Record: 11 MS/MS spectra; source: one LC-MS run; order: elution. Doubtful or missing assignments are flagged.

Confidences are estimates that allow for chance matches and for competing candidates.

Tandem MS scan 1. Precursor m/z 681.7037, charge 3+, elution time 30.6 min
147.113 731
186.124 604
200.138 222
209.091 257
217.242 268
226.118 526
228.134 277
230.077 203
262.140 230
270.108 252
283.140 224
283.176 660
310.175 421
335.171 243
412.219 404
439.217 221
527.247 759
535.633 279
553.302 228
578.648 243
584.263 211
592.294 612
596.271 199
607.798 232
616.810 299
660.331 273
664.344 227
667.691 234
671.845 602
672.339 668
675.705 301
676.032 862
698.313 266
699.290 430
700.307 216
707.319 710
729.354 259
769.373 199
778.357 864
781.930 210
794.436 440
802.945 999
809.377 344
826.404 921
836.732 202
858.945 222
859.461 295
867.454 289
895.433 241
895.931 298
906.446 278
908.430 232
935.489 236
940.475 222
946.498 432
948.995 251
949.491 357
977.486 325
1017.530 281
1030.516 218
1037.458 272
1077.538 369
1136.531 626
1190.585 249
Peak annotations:
147.113: y1
310.175: y2
439.217: y3
675.705: p-H2O+++
676.032: p-NH3+++
794.436: b14-NH3++
802.945: b14++
858.945: b15-NH3++
940.475: b16-NH3++
948.995: b16++
949.491: b16++ iso1
1190.585: y10
Potential peptides:
1. IRRSPSRPLPEVTDEYK	0.90
Bond coverage: 4 of 16
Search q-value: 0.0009
Protein: Lupus La protein homolog (Ssb, P32067)
Stretches of unproven order: I1-R7, P8-D14

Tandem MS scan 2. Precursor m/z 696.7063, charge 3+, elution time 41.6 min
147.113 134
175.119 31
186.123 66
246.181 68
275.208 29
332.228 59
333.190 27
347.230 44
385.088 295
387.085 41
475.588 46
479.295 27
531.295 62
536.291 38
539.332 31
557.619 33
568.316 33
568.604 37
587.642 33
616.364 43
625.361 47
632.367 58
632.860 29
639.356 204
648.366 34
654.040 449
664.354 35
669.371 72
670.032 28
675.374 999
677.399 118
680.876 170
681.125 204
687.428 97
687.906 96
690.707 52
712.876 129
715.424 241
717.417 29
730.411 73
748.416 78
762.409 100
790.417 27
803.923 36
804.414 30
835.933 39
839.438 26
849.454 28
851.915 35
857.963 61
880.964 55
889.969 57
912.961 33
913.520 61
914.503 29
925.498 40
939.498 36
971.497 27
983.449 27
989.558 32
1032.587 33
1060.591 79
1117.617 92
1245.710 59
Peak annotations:
147.113: y1
246.181: y2
347.230: y3
639.356: b13++
675.374: p-CH4SO+++
690.707: p-H2O+++
712.876: b14++
762.409: b15++
835.933: b16++
912.961: b18-H2O++
971.497: b19++
983.449: y9
989.558: b10-NH3
Potential peptides:
1. GRLNRLPAAGVGDM[+15.9949]VM[+15.9949]ATVK	0.90
Bond coverage: 8 of 19
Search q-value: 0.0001
Protein: Large ribosomal subunit protein uL14 (Rpl23, P62830)
Stretches of unproven order: G1-V11, G12-D13
Likely also present: RFVNVVPTFGKK/2 at m/z 696.41, with y2 275.208, y3 332.228, y4 479.295, y6 677.399, b6 715.424, b8 913.520, b9 1060.591, b10 1117.617, b11 1245.710

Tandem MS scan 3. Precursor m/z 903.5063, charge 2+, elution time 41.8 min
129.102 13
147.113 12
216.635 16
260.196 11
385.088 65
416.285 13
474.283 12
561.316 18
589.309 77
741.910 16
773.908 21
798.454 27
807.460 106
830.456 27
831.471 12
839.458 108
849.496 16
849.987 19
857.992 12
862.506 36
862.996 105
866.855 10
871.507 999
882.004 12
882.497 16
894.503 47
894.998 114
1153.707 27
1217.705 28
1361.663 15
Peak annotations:
129.102: y1-H2O
147.113: y1
260.196: y2
416.285: y4
474.283: b4
561.316: a5
589.309: b5
773.908: b14++
830.456: b15++
871.507: p-CH4SO++
894.503: p-H2O++
894.998: p-NH3++
1153.707: y11-CH4SO
1217.705: y11
Potential peptides:
1. FAVRDM[+15.9949]RQTVAVGVIK	0.90
Bond coverage: 5 of 15
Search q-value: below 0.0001
Stretches of unproven order: F1-R4, M6-V12, G13-V14

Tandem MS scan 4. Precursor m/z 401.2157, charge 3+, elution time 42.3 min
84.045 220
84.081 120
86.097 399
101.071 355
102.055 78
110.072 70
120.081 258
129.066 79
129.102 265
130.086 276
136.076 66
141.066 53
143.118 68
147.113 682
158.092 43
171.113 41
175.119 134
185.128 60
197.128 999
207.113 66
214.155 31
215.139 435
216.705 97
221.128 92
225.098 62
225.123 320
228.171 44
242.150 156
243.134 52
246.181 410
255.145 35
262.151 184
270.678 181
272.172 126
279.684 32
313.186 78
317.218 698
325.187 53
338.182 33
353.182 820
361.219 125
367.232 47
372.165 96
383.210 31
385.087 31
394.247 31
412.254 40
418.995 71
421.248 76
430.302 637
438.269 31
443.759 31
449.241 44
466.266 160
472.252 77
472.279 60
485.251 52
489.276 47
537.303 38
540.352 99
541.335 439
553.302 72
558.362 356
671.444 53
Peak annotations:
84.045: imm Q-NH3
86.097: imm L/I
101.071: imm Q
110.072: imm H
120.081: imm F
158.092: y1-NH3
175.119: y1
207.113: a2
262.151: y2
361.219: y3
372.165: b3
472.252: y4-NH3
485.251: b4
489.276: y4
Potential peptides:
1. FSHLLDQVSR	0.90
Bond coverage: 6 of 9
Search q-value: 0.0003
Protein: Mitochondrial tRNA methylthiotransferase CDK5RAP1 (Cdk5rap1, Q8BTW8)
Stretches of unproven order: F1-H3, L5-D6

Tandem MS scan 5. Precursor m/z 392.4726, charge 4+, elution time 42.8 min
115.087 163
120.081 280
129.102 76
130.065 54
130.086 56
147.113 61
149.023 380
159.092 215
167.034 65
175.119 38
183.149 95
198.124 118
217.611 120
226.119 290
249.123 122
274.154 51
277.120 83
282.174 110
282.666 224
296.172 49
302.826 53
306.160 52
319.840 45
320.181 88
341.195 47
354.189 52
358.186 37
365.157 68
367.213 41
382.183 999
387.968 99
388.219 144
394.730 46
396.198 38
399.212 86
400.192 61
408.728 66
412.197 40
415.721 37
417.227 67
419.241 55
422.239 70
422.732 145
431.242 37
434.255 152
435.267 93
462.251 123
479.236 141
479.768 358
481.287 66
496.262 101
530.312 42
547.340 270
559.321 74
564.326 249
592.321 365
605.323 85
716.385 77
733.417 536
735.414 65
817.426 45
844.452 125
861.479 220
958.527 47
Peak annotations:
129.102: y1-H2O
130.086: y1-NH3
147.113: y1
159.092: imm W
198.124: PQ-CO internal
226.119: PQ internal
296.172: b5-H2O++
320.181: y7+++
367.213: y5++
382.183: b3-NH3
387.968: p-H2O++++
388.219: p-NH3++++
399.212: b3
408.728: b7-H2O++
412.197: PQW internal
417.227: y3-NH3
422.732: y6-NH3++
431.242: y6++
434.255: y3
479.236: b4-NH3
479.768: y7++
481.287: NRPI internal
496.262: b4
530.312: y4-NH3
547.340: y4
592.321: b5-NH3
716.385: y5-NH3
733.417: y5
817.426: b7-NH3
844.452: y6-NH3
861.479: y6
958.527: y7
Potential peptides:
1. QNRPIPQWIRMK	0.99
Bond coverage: 8 of 11
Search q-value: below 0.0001
Protein: Large ribosomal subunit protein eL39 (Rpl39, P62892)
Stretches of unproven order: Q1-R3, R10-M11

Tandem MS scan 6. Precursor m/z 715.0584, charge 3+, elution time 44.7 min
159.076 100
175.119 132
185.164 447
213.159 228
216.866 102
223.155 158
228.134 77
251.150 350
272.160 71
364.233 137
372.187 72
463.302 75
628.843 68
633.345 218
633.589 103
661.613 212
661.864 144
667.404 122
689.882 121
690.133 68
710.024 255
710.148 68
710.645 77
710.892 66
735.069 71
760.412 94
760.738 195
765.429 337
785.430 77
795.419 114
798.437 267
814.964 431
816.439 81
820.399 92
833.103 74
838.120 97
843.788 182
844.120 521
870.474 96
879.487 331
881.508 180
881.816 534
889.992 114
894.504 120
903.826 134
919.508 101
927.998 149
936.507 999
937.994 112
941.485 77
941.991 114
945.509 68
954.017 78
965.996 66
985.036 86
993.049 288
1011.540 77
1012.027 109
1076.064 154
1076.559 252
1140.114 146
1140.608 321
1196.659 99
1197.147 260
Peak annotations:
159.076: b2
175.119: y1
272.160: b3
667.404: y5
765.429: y12++
814.964: y13++
870.474: y14-H2O++
879.487: y14++
927.998: y15-NH3++
936.507: y15++
985.036: b17++
993.049: y16++
Potential peptides:
1. SAINEVVTREYTINIHKR	0.90
Bond coverage: 7 of 17
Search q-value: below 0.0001
Protein: Large ribosomal subunit protein eL31 (Rpl31, P62900)
Stretches of unproven order: S1-A2, V7-I13, N14-K17

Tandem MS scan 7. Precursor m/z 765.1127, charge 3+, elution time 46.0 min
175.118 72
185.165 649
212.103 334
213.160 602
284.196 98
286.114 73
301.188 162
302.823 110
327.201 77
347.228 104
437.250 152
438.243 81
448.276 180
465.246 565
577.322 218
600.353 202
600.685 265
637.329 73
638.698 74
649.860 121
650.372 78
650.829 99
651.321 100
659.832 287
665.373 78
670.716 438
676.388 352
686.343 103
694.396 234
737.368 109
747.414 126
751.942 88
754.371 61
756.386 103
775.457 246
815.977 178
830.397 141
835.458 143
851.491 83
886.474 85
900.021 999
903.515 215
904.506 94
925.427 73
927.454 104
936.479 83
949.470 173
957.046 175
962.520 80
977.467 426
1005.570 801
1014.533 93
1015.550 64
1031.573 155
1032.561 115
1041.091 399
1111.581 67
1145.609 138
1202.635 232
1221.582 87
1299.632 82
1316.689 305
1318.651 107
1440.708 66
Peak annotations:
175.118: y1
185.165: a2
213.160: b2
284.196: b3
670.716: y19+++
694.396: y20+++
751.942: y14++
815.977: y15++
851.491: y16++
900.021: y17++
957.046: y18++
1005.570: y19++
1015.550: b10-NH3
1041.091: y20++
Potential peptides:
1. VIAPNPAQLQGQRGPPKPGIVR	0.90
Bond coverage: 8 of 21
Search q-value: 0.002
Protein: Transcriptional repressor p66-beta (Gatad2b, Q8VHR5)
Stretches of unproven order: V1-I2, L9-V21
Likely also present: VLNGNQQVVETSLK/2 at m/z 764.92, with b3 327.201, y3 347.228, y4 448.276, y5 577.322, y6 676.388, y7 775.457, y8 903.515, y9 1031.573, y10 1145.609, y11 1202.635

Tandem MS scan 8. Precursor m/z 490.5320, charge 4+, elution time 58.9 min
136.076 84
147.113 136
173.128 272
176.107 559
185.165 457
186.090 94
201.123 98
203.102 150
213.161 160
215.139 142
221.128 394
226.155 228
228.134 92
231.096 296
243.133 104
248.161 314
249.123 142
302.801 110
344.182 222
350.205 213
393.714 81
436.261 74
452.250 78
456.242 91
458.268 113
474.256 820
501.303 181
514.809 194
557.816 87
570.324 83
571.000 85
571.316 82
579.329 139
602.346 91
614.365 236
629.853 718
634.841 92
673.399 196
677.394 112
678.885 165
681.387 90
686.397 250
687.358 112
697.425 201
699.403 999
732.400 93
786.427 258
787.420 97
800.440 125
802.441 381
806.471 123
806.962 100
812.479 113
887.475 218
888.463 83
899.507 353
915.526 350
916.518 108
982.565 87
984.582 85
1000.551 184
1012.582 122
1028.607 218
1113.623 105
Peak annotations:
147.113: y1
221.128: a2
248.161: y2
249.123: b2
350.205: y6++
452.250: PKPE internal
456.242: y4-H2O
474.256: y4
571.000: y15+++
571.316: b15+++
602.346: y5
681.387: y6-H2O
699.403: y6
806.471: y14++
812.479: y7
Potential peptides:
1. FTVTRPFQGLIPKPETK	0.99
Bond coverage: 8 of 16
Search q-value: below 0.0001
Protein: General transcription factor II-I repeat domain-containing protein 1 (Gtf2ird1, Q9JI57)
Stretches of unproven order: F1-T2, T4-L10, P14-E15
Likely also present: VLTELLEQERLK/3 at m/z 490.96, with b2 213.161, y5 673.399, y6 802.441, y7 915.526, y8 1028.607

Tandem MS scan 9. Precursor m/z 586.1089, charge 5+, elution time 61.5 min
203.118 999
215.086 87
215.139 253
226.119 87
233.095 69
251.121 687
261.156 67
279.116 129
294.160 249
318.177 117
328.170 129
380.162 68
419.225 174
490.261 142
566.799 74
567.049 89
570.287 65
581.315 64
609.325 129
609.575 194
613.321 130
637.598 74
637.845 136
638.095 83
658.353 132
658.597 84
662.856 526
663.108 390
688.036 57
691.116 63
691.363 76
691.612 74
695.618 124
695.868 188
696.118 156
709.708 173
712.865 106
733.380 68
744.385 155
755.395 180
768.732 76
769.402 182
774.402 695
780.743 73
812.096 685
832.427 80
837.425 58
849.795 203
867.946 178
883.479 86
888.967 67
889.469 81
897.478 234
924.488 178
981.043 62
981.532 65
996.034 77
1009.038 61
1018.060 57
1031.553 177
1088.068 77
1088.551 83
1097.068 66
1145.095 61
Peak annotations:
215.086: MT-H2O internal
215.139: TL internal
233.095: MT internal
251.121: a2
261.156: y2
279.116: b2
294.160: y6++
318.177: y3
380.162: b3
419.225: y4
490.261: y5
570.287: y6-NH3
613.321: y13++
658.353: y7
662.856: y14++
709.708: b18+++
733.380: b19+++
744.385: y15++
755.395: y21+++
774.402: y22+++
780.743: b21+++
812.096: y23+++
837.425: y16++
849.795: y24+++
883.479: y25+++
889.469: b25+++
897.478: y10
Potential peptides:
1. FMTLLGHSRPIWYVGRDPAAAPATGNK	0.99
Bond coverage: 18 of 26
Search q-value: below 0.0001
Protein: 2-oxoglutarate dehydrogenase-like, mitochondrial (Ogdhl, E9Q7L0)
Stretches of unproven order: F1-M2, H7-I11, G15-D17, N26-K27

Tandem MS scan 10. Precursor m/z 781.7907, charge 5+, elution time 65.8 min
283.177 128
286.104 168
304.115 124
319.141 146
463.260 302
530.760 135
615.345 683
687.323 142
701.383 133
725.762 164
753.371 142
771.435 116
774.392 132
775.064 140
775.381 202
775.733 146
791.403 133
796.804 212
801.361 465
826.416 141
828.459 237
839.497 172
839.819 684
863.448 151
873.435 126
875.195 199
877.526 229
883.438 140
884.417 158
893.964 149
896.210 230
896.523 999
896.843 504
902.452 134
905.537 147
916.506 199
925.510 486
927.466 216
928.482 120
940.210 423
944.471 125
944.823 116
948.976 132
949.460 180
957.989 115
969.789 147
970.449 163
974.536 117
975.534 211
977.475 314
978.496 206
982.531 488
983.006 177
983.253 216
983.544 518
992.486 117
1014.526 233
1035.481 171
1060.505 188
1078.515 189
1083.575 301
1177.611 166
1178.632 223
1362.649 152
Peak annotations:
463.260: y10++
530.760: b10-H2O++
615.345: y6
771.435: y8
791.403: b7
828.459: y9
925.510: y10
977.475: b9
982.531: y11
1060.505: b10-H2O
1078.515: b10
1083.575: y12
Potential peptides:
1. YLRSVGDGETVEFDVVEGEKGAEAANVTGPGGVPVQGSK	0.60

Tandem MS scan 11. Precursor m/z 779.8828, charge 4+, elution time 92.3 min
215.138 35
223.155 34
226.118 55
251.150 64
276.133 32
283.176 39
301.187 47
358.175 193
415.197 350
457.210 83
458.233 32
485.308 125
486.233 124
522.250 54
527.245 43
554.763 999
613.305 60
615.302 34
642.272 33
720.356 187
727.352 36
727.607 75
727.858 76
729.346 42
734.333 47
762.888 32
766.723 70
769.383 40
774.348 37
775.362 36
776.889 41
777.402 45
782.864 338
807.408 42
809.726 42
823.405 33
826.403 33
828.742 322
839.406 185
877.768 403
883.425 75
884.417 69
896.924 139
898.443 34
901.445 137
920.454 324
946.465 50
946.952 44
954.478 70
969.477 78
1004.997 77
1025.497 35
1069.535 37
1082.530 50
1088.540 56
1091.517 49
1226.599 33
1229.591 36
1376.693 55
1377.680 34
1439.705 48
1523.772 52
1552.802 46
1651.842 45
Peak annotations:
276.133: FGA internal
358.175: b3
415.197: b4
457.210: DIPM internal
486.233: b5
522.250: y13+++
554.763: y9++
613.305: b11++
615.302: b6-H2O
720.356: b13++
727.352: y25++++
727.607: y25++++ iso1
727.858: y25++++ iso2
734.333: y12++
766.723: y19+++
774.348: y13-NH3++
776.889: b14++
782.864: y13++
809.726: y20+++
828.742: y21+++
839.406: y14++
877.768: y22+++
896.924: y15++
901.445: y23+++
920.454: y24+++
946.465: y16++
969.477: y25+++
1004.997: b18++
1088.540: b10
1439.705: b13
1552.802: b14
Potential peptides:
1. [-17.0265]-QVFGAFGEIRHVDIPMLDPYREEMAGR	0.99
Bond coverage: 14 of 26
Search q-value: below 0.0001
Protein: A-kinase anchoring protein 17A (Akap17a, A0AAA9WW07)
Stretches of unproven order: Q1-V2, I9-R10, M16-D18, P19-R27

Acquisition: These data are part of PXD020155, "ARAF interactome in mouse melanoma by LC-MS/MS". The sample comes from Mus musculus. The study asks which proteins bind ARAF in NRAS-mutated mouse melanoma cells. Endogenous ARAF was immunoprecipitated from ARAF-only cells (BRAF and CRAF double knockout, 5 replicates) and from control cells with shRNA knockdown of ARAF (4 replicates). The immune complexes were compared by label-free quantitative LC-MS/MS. Peptides were generated by digestion with trypsin. The mass spectrometer used was Q Exactive HF-X, with HCD as the fragmentation method.